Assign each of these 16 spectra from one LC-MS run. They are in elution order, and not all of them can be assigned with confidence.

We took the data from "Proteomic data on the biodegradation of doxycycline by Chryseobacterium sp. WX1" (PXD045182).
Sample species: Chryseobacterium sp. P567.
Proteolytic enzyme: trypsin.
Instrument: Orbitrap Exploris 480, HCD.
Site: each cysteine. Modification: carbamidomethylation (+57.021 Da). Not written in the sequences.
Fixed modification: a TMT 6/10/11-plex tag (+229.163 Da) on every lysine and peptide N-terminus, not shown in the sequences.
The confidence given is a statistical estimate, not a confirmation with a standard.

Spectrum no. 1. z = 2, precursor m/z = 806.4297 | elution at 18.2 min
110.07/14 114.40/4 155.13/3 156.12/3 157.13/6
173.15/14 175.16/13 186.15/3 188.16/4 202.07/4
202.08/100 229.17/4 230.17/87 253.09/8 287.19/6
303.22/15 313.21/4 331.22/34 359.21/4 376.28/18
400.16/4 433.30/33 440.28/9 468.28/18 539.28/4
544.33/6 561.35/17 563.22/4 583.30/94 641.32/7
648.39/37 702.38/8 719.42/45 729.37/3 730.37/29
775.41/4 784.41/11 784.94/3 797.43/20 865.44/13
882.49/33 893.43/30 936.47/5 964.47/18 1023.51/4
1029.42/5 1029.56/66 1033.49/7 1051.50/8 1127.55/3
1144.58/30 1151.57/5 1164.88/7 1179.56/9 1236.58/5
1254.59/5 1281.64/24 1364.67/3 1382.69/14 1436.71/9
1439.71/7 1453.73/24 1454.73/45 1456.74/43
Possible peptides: {"THDFYASQGK": "secure"}
What each peak is:
mz,ion
110.07,imm H
230.17,tag ion
253.09,HD internal
303.22,a1
331.22,b1
376.28,y1
400.16,HDF internal
433.30,y2
440.28,a2
468.28,b2
544.33,y3-NH3
561.35,y3
583.30,b3
641.32,y9++
648.39,y4
702.38,a4
719.42,y5
730.37,b4
797.43,p-H2O++
865.44,a5
882.49,y6
893.43,b5
936.47,a6
964.47,b6
1023.51,a7
1029.56,y7
1033.49,b7-H2O
1051.50,b7
1127.55,y8-NH3
1144.58,y8
1151.57,a8
1179.56,b8
1236.58,b9
1281.64,y9

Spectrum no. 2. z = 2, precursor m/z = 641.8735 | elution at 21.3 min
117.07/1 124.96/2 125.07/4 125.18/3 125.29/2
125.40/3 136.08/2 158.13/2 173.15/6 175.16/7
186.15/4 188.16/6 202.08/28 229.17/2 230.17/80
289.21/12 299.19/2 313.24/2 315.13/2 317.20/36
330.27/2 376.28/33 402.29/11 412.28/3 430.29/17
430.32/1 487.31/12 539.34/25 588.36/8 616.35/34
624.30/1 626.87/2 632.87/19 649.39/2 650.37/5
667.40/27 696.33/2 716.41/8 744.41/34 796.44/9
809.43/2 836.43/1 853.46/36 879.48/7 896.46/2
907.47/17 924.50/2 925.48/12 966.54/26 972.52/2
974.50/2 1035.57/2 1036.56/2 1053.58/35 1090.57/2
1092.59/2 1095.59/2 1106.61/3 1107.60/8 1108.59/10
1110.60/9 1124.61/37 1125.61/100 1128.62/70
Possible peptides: {"SLGEQYK": "secure"}
What each peak is:
mz,ion
136.08,imm Y
230.17,tag ion
289.21,a1
315.13,GEQ internal
317.20,b1
376.28,y1
402.29,a2
412.28,b2-H2O
430.29,b2
487.31,b3
539.34,y2
588.36,a4
616.35,b4
632.87,p-H2O++
649.39,y3-H2O
650.37,y3-NH3
667.40,y3
716.41,a5
744.41,b5
796.44,y4
836.43,y5-NH3
853.46,y5
879.48,a6
907.47,b6
966.54,y6

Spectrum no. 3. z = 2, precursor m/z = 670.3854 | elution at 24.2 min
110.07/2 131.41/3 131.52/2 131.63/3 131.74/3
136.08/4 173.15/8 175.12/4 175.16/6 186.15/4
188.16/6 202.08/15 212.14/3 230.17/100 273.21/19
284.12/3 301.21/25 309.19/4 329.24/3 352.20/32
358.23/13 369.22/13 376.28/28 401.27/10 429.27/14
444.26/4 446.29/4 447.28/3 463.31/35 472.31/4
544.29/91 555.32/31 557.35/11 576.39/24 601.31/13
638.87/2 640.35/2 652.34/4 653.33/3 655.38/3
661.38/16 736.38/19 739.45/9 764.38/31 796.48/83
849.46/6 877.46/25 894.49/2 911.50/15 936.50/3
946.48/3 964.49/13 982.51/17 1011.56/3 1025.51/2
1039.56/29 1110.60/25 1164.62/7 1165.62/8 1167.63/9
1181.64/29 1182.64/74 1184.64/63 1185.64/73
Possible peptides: {"AGADGYLSK": "secure"}
Source protein: Response regulator transcription factor (EU348_07440, A0A411DTZ8)
Position in protein: 100-108
What each peak is:
mz,ion
136.08,imm Y
230.17,tag ion
273.21,a1
301.21,b1
358.23,b2
376.28,y1
401.27,a3
429.27,b3
463.31,y2
544.29,b4
576.39,y3
601.31,b5
661.38,p-H2O++
736.38,a6
739.45,y4
764.38,b6
796.48,y5
849.46,a7
877.46,b7
911.50,y6
936.50,a8
946.48,b8-H2O
964.49,b8
1039.56,y8

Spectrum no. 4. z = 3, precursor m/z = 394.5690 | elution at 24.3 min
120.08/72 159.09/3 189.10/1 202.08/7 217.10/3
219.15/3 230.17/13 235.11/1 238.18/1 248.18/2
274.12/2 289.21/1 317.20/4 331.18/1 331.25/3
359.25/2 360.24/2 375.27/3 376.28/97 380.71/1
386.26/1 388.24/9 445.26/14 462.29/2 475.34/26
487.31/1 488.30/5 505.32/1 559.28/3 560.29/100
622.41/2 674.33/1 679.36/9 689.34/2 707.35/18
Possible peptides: {"SAGDFVK": "secure"}
What each peak is:
mz,ion
120.08,imm F
230.17,tag ion
238.18,y2++
289.21,a1
317.20,b1
359.25,y1-NH3
360.24,a2
376.28,y1
388.24,b2
445.26,b3
475.34,y2
560.29,b4
622.41,y3
679.36,a5
689.34,b5-H2O
707.35,b5

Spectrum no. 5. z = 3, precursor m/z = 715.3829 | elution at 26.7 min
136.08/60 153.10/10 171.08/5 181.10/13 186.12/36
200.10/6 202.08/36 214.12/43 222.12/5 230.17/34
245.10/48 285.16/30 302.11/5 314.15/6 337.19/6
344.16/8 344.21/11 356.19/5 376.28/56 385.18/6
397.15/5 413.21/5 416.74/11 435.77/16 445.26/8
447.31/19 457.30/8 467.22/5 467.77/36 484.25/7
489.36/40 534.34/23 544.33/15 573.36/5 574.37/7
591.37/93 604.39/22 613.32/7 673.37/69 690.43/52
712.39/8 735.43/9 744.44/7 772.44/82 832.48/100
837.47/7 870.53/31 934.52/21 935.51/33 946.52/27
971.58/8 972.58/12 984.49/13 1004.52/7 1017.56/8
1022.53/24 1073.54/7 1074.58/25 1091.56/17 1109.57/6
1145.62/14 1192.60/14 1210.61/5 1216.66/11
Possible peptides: {"NTVEVYSSTPM(ox)VGSAK": "secure"}
Source protein: Hemin receptor (EU348_08330, A0A411DLN4)
Position in protein: 27-42
What each peak is:
mz,ion
136.08,imm Y
230.17,tag ion
245.10,PM(ox) internal
344.16,PM(ox)V internal
344.21,b1
376.28,y1
435.77,y7-CH4SO++
445.26,b2
447.31,y2
467.77,y7++
534.34,y3
544.33,b3
573.36,y4-H2O
591.37,y4
673.37,b4
690.43,y5
744.44,a5
772.44,b5
837.47,y6
870.53,y7-CH4SO
934.52,y7
935.51,b6
1004.52,b7-H2O
1017.56,y8-H2O
1022.53,b7
1091.56,b8-H2O
1109.57,b8
1192.60,b9-H2O
1210.61,b9

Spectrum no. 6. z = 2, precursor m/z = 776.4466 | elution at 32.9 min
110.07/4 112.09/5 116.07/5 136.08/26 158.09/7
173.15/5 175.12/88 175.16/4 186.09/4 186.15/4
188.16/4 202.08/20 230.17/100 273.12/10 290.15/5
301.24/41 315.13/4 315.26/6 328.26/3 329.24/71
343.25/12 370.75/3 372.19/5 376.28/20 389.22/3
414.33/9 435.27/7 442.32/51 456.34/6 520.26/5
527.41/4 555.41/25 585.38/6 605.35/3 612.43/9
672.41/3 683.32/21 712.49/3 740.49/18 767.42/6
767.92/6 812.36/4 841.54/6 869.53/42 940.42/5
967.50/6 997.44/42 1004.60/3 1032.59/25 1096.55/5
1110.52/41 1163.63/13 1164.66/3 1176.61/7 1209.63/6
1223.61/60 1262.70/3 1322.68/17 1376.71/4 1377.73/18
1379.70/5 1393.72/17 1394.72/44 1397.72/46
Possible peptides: {"LIESFQNDK": "probable"}
What each peak is:
mz,ion
230.17,tag ion
315.26,a1
343.25,b1
376.28,y1
456.34,b2
585.38,b3
605.35,y3
672.41,b4
767.92,p-NH3++
967.50,y6
1096.55,y7
1176.61,b8
1209.63,y8
Another precursor seems to contribute: VIIGQEYMVDR (2+), giving y1 175.12, y2 290.15, y3 389.22, b2 442.32, y4 520.26, b3 555.41, b4 612.43, y5 683.32, b5 740.49, y6 812.36, b6 869.53, y7 940.42, y8 997.44, b7 1032.59, y9 1110.52, b8 1163.63, y10 1223.61, b9 1262.70, b10 1377.73

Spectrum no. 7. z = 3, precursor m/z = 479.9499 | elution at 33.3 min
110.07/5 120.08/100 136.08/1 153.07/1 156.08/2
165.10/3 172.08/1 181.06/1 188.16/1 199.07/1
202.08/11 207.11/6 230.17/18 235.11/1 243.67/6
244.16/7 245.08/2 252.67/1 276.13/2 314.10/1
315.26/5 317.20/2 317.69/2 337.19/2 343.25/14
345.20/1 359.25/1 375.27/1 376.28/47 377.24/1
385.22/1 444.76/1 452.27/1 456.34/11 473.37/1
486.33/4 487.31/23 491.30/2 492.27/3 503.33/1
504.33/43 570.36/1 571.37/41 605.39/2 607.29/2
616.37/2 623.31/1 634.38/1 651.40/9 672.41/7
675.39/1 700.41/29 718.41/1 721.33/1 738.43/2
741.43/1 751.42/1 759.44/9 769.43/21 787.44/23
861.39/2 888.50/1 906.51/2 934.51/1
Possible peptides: {"ILDESFQK": "secure"}
Source protein: DUF2891 domain-containing protein (EU348_09310, A0A411DLY0)
Position in protein: 103-110
What each peak is:
mz,ion
120.08,imm F
207.11,SF-CO internal
230.17,tag ion
235.11,SF internal
244.16,y2-NH3++
245.08,DE internal
252.67,y2++
276.13,FQ internal
315.26,a1
317.69,y3-NH3++
343.25,b1
359.25,y1-NH3
376.28,y1
456.34,b2
486.33,y2-H2O
487.31,y2-NH3
504.33,y2
571.37,b3
634.38,y3-NH3
651.40,y3
672.41,a4
700.41,b4
738.43,y4
759.44,a5
769.43,b5-H2O
787.44,b5
906.51,a6
934.51,b6

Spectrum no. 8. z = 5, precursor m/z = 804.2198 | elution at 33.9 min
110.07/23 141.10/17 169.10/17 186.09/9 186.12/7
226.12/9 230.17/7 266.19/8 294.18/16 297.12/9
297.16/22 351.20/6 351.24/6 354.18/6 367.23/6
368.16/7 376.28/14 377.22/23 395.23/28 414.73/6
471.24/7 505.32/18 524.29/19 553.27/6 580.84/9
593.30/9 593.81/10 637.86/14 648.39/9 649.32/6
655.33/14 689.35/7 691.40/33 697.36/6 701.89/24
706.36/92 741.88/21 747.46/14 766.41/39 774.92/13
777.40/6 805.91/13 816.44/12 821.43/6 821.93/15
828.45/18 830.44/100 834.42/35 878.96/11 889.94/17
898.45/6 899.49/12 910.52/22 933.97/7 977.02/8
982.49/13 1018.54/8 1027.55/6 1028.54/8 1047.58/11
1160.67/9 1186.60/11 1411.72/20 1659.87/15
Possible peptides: {"IAAYVYHINQEQPPVTPAQGGAAPQGTEAHWEK": "secure"}
Source protein: C-type cytochrome (EU348_13255, A0A411DP69)
Position in protein: 260-292
What each peak is:
mz,ion
110.07,imm H
141.10,PA-CO internal
169.10,PA internal
186.09,QG internal
226.12,QP internal
230.17,tag ion
294.18,PPV internal
297.16,PAQ internal
354.18,PAQG internal
376.28,y1
395.23,PPVT internal
414.73,y4++
471.24,y10+++
505.32,y2
524.29,b7++
580.84,b8++
593.81,y8++
637.86,b9++
648.39,b4
649.32,y9-NH3++
655.33,y17+++
691.40,y3
697.36,y10-H2O++
701.89,b10++
706.36,y10++
741.88,y11++
747.46,b5
766.41,b11++
777.40,y12++
805.91,y13++
821.43,b12-H2O++
821.93,b12-NH3++
828.45,y4
830.44,b12++
834.42,y14++
878.96,b13++
889.94,y15-NH3++
898.45,y15++
899.49,y5
910.52,b6
933.97,y16++
977.02,b15++
982.49,y17++
1018.54,b16-H2O++
1027.55,b16++
1028.54,y6
1047.58,b7
1160.67,b8
1186.60,y8
1411.72,y10
1659.87,b12

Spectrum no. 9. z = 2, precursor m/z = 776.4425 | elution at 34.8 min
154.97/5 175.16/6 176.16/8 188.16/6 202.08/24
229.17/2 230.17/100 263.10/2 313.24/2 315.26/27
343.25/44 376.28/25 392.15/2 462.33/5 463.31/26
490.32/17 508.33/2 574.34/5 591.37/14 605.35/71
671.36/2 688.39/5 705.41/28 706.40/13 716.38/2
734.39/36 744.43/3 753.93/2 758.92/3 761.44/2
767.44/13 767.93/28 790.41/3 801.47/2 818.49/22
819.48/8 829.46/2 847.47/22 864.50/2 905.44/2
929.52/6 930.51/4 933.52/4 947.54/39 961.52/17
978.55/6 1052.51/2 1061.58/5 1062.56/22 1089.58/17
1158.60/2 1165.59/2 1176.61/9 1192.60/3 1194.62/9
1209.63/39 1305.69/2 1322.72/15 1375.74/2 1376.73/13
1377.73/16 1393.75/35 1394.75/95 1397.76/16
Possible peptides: {"LFDELNQSK": "secure"}
Source protein: Pyridoxal phosphate homeostasis protein (EU348_21550, A0A411DT85)
Position in protein: 173-181
What each peak is:
mz,ion
230.17,tag ion
263.10,FD internal
315.26,a1
343.25,b1
376.28,y1
392.15,FDE internal
462.33,a2
463.31,y2
490.32,b2
574.34,y3-NH3
591.37,y3
605.35,b3
688.39,y4-NH3
705.41,y4
706.40,a4
716.38,b4-H2O
734.39,b4
767.44,p-H2O++
767.93,p-NH3++
801.47,y5-NH3
818.49,y5
819.48,a5
829.46,b5-H2O
847.47,b5
929.52,y6-H2O
930.51,y6-NH3
933.52,a6
947.54,y6
961.52,b6
1061.58,a7
1062.56,y7
1089.58,b7
1158.60,b8-H2O
1176.61,b8
1192.60,y8-NH3
1209.63,y8

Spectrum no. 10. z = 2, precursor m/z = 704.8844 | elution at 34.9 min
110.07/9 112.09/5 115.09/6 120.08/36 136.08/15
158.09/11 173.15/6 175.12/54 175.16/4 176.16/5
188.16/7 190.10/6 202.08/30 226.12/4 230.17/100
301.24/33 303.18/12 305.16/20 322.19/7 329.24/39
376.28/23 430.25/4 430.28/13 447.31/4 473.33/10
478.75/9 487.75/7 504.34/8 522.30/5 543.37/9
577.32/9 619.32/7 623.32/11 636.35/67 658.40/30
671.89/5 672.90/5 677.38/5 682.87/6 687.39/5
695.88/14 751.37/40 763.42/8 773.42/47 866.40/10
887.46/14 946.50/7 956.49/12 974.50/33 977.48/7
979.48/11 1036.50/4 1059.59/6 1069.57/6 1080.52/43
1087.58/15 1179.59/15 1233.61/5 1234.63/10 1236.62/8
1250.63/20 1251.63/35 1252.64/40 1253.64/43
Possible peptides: {"VTLDDNSLFR": "secure"}
What each peak is:
mz,ion
112.09,imm R-NH3
120.08,imm F
158.09,y1-NH3
175.12,y1
230.17,tag ion
301.24,a1
305.16,y2-NH3
322.19,y2
329.24,b1
430.28,b2
522.30,y4
543.37,b3
619.32,y5-NH3
636.35,y5
658.40,b4
695.88,p-H2O++
751.37,y6
773.42,b5
866.40,y7
887.46,b6
946.50,a7
956.49,b7-H2O
974.50,b7
979.48,y8
1059.59,a8
1069.57,b8-H2O
1080.52,y9
1087.58,b8

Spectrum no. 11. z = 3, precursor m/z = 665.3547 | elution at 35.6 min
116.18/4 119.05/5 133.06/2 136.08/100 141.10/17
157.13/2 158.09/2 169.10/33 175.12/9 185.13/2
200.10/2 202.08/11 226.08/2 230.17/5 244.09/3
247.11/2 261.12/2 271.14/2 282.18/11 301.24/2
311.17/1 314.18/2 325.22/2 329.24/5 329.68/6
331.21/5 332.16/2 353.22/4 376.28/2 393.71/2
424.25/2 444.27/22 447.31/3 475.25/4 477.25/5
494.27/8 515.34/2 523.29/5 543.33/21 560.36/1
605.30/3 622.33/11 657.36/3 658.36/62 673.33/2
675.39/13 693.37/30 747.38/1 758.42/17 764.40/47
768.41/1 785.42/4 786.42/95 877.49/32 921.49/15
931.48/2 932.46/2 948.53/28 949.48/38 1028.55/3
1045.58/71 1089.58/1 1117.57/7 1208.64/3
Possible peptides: {"VDVDQYPAIAAQYGVR": "uncertain", "VDVDQYPALAAQYGVR": "uncertain"}
What each peak is under the best match:
mz,ion
136.08,imm Y
141.10,PA-CO internal
157.13,AI-CO internal
158.09,y1-NH3
169.10,PA internal
175.12,y1
185.13,AI internal
200.10,AQ internal
230.17,tag ion
244.09,DQ internal
261.12,YP internal
271.14,AAQ internal
282.18,PAI internal
301.24,a1
314.18,y3-NH3
329.24,b1
331.21,y3
332.16,YPA internal
353.22,PAIA internal
424.25,PAIAA internal
444.27,b2
477.25,y4-NH3
494.27,y4
515.34,a3
523.29,y10++
543.33,b3
605.30,y5-NH3
622.33,y5
658.36,b4
693.37,y6
747.38,y7-NH3
758.42,a5
764.40,y7
768.41,b5-H2O
786.42,b5
877.49,y8
921.49,a6
931.48,b6-H2O
932.46,b6-NH3
948.53,y9
949.48,b6
1028.55,y10-NH3
1045.58,y10
1089.58,a8
1117.57,b8
1208.64,y11

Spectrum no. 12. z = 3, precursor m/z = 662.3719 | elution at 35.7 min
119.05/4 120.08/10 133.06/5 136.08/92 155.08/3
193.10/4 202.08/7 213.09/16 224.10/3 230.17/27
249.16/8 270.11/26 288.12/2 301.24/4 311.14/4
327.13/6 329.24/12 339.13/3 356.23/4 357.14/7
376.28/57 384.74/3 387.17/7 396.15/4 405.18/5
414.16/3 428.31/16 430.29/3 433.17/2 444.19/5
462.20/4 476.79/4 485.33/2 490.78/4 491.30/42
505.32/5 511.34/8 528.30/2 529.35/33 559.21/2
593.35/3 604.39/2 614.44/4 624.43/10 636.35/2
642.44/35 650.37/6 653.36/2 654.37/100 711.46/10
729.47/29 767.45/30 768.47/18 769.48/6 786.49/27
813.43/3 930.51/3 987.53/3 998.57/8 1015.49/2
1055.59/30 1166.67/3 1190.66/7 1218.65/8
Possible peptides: {"VVTISGPDGYIYDK": "secure"}
What each peak is:
mz,ion
136.08,imm Y
155.08,GP internal
213.09,PD internal
230.17,tag ion
270.11,GPD internal
301.24,a1
327.13,GPDG internal
329.24,b1
357.14,SGPD internal
376.28,y1
428.31,b2
433.17,PDGY internal
491.30,y2
511.34,b3-H2O
529.35,b3
614.44,a4
624.43,b4-H2O
636.35,y3-H2O
642.44,b4
654.37,y3
711.46,b5-H2O
729.47,b5
767.45,y4
786.49,b6
930.51,y5
987.53,y6
998.57,b8
1055.59,b9
1190.66,a10
1218.65,b10

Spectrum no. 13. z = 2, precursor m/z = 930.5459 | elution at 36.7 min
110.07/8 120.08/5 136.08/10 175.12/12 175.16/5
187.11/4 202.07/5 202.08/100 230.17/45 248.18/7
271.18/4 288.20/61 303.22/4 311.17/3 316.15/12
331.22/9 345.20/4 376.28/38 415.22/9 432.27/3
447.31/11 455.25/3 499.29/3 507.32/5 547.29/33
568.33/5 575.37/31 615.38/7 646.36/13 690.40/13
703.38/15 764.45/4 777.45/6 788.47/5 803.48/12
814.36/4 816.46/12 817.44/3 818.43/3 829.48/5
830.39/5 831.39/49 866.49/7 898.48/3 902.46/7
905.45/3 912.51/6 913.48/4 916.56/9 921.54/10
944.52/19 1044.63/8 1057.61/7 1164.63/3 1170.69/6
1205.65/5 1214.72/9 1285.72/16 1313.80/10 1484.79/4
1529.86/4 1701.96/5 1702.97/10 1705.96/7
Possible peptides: {"TTDVGLQIIDQAK": "secure"}
What each peak is:
mz,ion
230.17,tag ion
303.22,a1
316.15,TDV internal
331.22,b1
376.28,y1
432.27,b2
447.31,y2
547.29,b3
575.37,y3
646.36,b4
690.40,y4
703.38,b5
788.47,a6
803.48,y5
816.46,b6
916.56,y6
921.54,p-H2O++
944.52,b7
1044.63,y7
1057.61,b8
1170.69,b9
1214.72,y9
1285.72,b10
1313.80,y10
1529.86,y12

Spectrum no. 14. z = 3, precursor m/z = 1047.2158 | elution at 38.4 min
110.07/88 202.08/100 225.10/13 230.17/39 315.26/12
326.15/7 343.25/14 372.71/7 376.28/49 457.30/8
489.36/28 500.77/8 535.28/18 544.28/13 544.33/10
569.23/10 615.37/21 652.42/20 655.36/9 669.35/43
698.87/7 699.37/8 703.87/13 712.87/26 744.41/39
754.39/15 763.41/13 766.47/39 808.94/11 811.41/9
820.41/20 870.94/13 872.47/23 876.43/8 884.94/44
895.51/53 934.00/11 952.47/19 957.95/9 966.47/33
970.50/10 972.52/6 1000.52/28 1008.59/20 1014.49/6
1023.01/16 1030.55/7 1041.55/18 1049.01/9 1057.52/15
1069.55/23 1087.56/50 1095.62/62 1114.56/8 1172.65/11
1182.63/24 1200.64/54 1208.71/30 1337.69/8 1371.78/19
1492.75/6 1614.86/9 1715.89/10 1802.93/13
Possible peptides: {"INSAEQQSIHSTNEYLSIENYLK": "secure"}
What each peak is:
mz,ion
110.07,imm H
225.10,HS internal
230.17,tag ion
315.26,a1
326.15,HST internal
343.25,b1
376.28,y1
457.30,b2
489.36,y2
544.33,b3
615.37,b4
652.42,y3
669.35,b10++
703.87,b11-H2O++
712.87,b11++
744.41,b5
754.39,b12-H2O++
766.47,y4
811.41,b13-H2O++
820.41,b13++
872.47,b6
876.43,b14-NH3++
884.94,b14++
895.51,y5
957.95,b15-NH3++
966.47,b15++
970.50,y14++
972.52,a7
1000.52,b7
1008.59,y6
1014.49,b16-NH3++
1023.01,b16++
1041.55,p-NH3+++
1057.52,b17-H2O++
1069.55,b8-H2O
1087.56,b8
1095.62,y7
1114.56,b18-NH3++
1172.65,a9
1182.63,b9-H2O
1200.64,b9
1208.71,y8
1337.69,b10
1371.78,y9
1614.86,y11
1715.89,y12
1802.93,y13

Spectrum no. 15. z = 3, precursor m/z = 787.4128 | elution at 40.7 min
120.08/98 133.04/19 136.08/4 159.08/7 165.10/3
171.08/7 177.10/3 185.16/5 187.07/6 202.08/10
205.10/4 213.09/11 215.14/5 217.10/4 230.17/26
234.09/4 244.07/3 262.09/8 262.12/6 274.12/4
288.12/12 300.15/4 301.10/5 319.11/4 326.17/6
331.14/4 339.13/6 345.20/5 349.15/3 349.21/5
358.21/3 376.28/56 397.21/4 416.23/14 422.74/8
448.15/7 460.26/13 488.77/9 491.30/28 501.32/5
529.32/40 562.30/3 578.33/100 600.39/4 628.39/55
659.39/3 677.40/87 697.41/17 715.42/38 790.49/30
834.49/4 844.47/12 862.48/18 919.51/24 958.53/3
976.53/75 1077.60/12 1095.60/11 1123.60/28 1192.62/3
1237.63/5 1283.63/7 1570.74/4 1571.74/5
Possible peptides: {"DAIVSFGGFCTGEIVSDK": "secure"}
What each peak is:
mz,ion
120.08,imm F
133.04,imm C(cam)
159.08,TG internal
177.10,FG-CO internal
187.07,GE internal
205.10,FG internal
230.17,tag ion
234.09,CT-CO internal
244.07,CT-H2O internal
262.09,CT internal
262.12,FGG internal
288.12,TGE internal
300.15,GEI internal
301.10,CTG-H2O internal
319.11,CTG internal
345.20,b1
349.15,SFGG internal
376.28,y1
416.23,b2
448.15,CTGE internal
491.30,y2
501.32,a3
529.32,b3
578.33,y3
600.39,a4
628.39,b4
659.39,y4-H2O
677.40,y4
697.41,b5-H2O
715.42,b5
790.49,y5
834.49,a6
844.47,b6-H2O
862.48,b6
919.51,b7
976.53,b8
1077.60,y8
1095.60,a9
1123.60,b9
1237.63,y9
1283.63,b10
1570.74,b13
1571.74,b13 13C

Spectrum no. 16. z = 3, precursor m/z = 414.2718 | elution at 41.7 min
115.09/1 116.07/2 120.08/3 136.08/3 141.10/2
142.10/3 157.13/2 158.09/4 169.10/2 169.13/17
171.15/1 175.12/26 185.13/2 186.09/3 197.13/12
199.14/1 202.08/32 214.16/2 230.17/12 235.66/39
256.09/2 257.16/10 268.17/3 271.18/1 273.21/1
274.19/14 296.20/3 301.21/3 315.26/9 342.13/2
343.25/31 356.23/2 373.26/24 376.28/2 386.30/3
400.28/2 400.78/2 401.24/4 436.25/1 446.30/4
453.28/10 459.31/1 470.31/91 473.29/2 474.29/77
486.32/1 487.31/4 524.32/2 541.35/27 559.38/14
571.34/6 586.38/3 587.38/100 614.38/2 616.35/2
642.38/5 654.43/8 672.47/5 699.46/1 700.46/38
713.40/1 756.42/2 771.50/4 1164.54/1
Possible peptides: {"IMLLAPVVR": "secure"}
What each peak is:
mz,ion
141.10,AP-CO internal
157.13,LA-CO internal
158.09,y1-NH3
169.10,AP internal
169.13,PV-CO internal
171.15,VV-CO internal
175.12,y1
185.13,LA internal
197.13,PV internal
199.14,VV internal
230.17,tag ion
235.66,y4++
257.16,y2-NH3
268.17,APV internal
271.18,y5++
274.19,y2
296.20,PVV internal
315.26,a1
343.25,b1
356.23,y3-NH3
373.26,y3
446.30,a2
453.28,y4-NH3
470.31,y4
474.29,b2
524.32,y5-NH3
541.35,y5
559.38,a3
587.38,b3
654.43,y6
672.47,a4
700.46,b4
771.50,b5